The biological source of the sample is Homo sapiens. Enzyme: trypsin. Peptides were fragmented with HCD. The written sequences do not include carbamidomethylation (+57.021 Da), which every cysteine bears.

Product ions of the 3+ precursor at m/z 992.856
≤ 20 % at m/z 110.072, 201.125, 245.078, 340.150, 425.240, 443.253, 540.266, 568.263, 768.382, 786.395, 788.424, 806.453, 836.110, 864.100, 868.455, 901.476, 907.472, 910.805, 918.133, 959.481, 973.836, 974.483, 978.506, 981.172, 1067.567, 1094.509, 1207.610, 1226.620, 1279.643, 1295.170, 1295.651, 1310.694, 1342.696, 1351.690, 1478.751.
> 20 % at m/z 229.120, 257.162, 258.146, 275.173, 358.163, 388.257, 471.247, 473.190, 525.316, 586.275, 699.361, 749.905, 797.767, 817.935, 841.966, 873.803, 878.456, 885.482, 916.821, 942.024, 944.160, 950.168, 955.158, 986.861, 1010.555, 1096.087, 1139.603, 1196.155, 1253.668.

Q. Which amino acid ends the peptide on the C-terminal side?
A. That is lysine (K).

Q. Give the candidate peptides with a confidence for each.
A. LDELDLSGNHLSAIRPGSFQGLMHLQK (0.99)

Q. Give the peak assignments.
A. 275.173: y2, 388.257: y3, 525.316: y4, 1342.696: y12, 749.905: y13^2, 806.453: y14^2, 841.966: y15^2, 885.482: y16^2, 942.024: y17^2, 1010.555: y18^2, 1067.567: y19^2, 1096.087: y20^2, 1139.603: y21^2, 1196.155: y22^2, 1253.668: y23^2, 873.803: y24^3, 916.821: y25^3, 955.158: y26^3, 229.120: b2, 358.163: b3, 471.247: b4, 586.275: b5, 699.361: b6, 786.395: b7, 1094.509: b10, 1207.610: b11, 1478.751: b14, 817.935: b15^2, 1226.620: b23^2, 1295.170: b24^2, 1351.690: b25^2, 257.162: y2-H2O, 258.146: y2-NH3, 340.150: b3-H2O, 568.263: b5-H2O, 768.382: b7-H2O, 201.125: a2, 443.253: a4, 986.861: precursor-H2O^3, 245.078: int(DE), 473.190: int(DELD), 110.072: H immonium